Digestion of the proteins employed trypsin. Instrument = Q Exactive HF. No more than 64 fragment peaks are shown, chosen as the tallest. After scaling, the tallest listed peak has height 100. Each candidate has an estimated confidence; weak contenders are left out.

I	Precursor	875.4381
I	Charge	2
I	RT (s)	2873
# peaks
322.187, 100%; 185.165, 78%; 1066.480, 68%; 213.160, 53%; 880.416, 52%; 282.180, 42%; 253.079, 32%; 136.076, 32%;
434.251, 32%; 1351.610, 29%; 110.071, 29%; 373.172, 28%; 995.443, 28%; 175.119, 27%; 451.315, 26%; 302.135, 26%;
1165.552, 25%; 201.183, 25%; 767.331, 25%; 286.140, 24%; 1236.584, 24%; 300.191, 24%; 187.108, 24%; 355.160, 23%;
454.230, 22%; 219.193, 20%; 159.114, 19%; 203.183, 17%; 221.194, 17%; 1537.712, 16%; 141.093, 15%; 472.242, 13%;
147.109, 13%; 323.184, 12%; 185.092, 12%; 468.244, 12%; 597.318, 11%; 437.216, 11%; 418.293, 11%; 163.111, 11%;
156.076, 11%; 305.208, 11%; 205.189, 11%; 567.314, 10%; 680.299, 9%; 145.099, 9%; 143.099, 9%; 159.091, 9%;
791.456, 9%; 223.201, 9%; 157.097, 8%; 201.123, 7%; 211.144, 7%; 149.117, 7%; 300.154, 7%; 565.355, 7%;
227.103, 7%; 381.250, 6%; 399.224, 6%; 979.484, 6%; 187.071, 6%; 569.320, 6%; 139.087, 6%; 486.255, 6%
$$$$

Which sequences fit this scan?
IVSVDAVADLSNEDFR
Chance of being right: 0.99

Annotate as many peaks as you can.
159.114 (int. VS-CO), 175.119 (y1), 185.165 (a2), 187.071 (int. DA), 187.108 (int. VS), 201.123 (int. LS), 213.160 (b2), 282.180 (b3-H2O), 286.140 (int. VDA), 300.154 (int. ADL), 300.191 (b3), 302.135 (int. SVD), 322.187 (y2), 373.172 (int. SVDA), 381.250 (b4-H2O), 399.224 (int. VADL), 437.216 (y3), 567.314 (b6-H2O), 680.299 (y5), 767.331 (y6), 880.416 (y7), 995.443 (y8), 1066.480 (y9), 1165.552 (y10), 1236.584 (y11), 1351.610 (y12), 1537.712 (y14)

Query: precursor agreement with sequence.
A theoretical m/z of 875.4363 puts the error at +2.0 ppm.

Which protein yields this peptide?
Putative glutamyl-tRNA synthetase, cytoplasmic (C7M84_020511, A0A3R7P5C3), residues 681 to 696; it is shared, with other genes numbering 1.